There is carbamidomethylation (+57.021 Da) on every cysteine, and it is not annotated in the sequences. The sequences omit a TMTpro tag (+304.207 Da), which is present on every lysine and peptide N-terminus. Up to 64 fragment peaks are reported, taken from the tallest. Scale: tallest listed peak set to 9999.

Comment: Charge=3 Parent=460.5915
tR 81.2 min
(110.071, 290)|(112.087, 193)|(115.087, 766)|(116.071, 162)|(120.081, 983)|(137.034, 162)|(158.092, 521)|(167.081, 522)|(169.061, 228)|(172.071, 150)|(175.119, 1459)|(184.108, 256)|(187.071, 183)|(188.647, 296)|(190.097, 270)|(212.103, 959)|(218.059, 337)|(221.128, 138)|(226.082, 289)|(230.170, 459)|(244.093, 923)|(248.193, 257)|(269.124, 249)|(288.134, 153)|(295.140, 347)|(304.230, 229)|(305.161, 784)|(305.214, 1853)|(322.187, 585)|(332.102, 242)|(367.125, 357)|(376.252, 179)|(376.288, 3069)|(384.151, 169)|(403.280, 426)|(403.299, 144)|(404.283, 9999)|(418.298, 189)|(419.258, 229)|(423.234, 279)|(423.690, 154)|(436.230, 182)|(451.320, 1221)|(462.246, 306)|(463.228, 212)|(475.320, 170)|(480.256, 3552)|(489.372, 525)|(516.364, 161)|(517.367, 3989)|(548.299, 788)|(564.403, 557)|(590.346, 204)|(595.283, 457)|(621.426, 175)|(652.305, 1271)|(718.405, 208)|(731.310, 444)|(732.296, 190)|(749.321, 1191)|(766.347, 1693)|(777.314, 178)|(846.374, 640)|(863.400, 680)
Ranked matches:
* VIPNGDGTFR: near certain
Theoretical neutral mass: 1378.7530 Da
Matched intensity: 75%
Backbone bonds with an ion: 9 of 9
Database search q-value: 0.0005
Measured neutral mass: 1378.753 Da
Stretches of unproven order: none
Peaks accounted for: 404.283 b1, 517.367 b2, 480.256 y4, 376.288 a1, 305.214 cleaved tag, 766.347 y7, 175.119 y1, 652.305 y6, 749.321 y7-NH3, 120.081 immonium F, 212.103 internal PN, 305.161 y2-NH3, 863.400 y8, 846.374 y8-NH3, 322.187 y2, 489.372 a2, 158.092 y1-NH3, 595.283 y5, 462.246 y4-H2O, 423.234 y3, 184.108 internal PN-CO, 269.124 internal PNG, 463.228 y4-NH3, 112.087 immonium R-NH3, 384.151 internal PNGD, 423.690 y8-NH3++, 172.071 internal NG

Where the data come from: Derived from Homo sapiens. Protease used: trypsin. Recorded with HCD fragmentation (instrument: Orbitrap Exploris 480).